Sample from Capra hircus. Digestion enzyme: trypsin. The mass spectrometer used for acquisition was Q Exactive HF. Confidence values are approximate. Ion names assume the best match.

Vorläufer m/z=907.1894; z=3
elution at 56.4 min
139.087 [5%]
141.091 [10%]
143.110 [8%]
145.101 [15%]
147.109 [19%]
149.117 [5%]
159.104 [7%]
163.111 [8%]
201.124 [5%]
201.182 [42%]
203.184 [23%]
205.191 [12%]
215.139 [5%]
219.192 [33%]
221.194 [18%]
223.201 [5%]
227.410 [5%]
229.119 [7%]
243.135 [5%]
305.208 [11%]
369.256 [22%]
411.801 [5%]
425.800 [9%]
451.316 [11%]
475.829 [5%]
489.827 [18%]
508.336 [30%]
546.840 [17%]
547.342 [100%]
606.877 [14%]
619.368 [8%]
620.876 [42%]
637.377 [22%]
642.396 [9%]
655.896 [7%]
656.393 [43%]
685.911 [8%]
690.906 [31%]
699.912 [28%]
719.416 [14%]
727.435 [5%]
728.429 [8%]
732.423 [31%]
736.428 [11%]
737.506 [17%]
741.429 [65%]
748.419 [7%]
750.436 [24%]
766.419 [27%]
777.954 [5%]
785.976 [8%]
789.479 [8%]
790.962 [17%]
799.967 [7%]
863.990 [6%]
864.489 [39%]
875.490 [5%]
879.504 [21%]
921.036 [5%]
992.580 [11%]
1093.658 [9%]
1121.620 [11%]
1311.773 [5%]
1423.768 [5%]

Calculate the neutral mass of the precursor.
Subtract 1.00728 from the m/z and multiply the result by 3: 2718.546 Da.

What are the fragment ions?
mz,ion
451.316,y1
508.336,y2
637.377,y3
766.419,y4
879.504,y5
992.580,y6
1121.620,y7
737.506,b1
369.256,b1^2+
425.800,b2^2+
489.827,b3^2+
547.342,b4^2+
620.876,b5^2+
1311.773,b6
656.393,b6^2+
699.912,b7^2+
750.436,b8^2+
799.967,b9^2+
864.489,b10^2+
921.036,b11^2+
619.368,y3-H2O
690.906,b7-H2O^2+
741.429,b8-H2O^2+
790.962,b9-H2O^2+
201.124,int TV
215.139,int EL-CO
229.119,int VE
243.135,int EL
305.208,intact tag

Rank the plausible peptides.
(itraq8)-K(itraq8)LQDFASTVELLEEGK(itraq8), probability 99%

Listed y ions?
y1, y2, y3, y4, y5, y6 and y7.

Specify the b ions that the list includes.
b1, b2, b3, b4, b5, b6, b7, b8, b9, b10 and b11.

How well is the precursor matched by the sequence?
By calculation the m/z is 907.1930, which means an error of -4.0 ppm.